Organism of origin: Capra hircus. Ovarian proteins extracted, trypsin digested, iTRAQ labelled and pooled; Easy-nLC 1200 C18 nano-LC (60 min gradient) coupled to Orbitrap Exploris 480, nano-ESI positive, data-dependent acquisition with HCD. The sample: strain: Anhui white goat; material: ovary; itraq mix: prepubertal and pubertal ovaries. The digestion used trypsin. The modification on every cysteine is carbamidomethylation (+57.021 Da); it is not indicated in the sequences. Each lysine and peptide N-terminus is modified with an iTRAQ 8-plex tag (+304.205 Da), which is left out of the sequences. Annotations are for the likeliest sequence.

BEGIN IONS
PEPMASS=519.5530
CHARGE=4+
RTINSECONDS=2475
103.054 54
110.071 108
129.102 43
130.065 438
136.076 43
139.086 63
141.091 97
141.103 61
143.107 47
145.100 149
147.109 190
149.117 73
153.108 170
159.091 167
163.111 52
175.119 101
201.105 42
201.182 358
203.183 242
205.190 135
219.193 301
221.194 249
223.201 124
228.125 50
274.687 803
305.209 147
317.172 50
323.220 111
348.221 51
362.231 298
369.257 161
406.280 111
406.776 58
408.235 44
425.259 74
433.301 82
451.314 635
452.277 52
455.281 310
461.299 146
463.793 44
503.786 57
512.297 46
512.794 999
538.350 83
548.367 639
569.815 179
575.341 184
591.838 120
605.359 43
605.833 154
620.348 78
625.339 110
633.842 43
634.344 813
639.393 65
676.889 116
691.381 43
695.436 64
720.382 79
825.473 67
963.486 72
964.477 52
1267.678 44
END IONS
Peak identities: 451.314: y1 +K; 548.367: y2 +P; 274.687: y2++; 695.436: y3 +F; 348.221: y3++; 369.257: b1++ +K; 455.281: b3++ +GD; 512.794: b4++ +D; 605.833: b5++ +W; 1267.678: b6 +G; 634.344: b6++; 433.301: y1-H2O; 503.786: b4-H2O++; 625.339: b6-H2O++; 159.091: imm(W); 305.209: intact tag
Peptide call: KGDDWGIFPK (near certain, 99%)
PTMs: only the fixed ones
Calculated monoisotopic mass: 2074.1979 Da
Protein match: Peptidyl-prolyl cis-trans isomerase D (PPID, A0A452E5T3)
Order taken from the database: G2-D3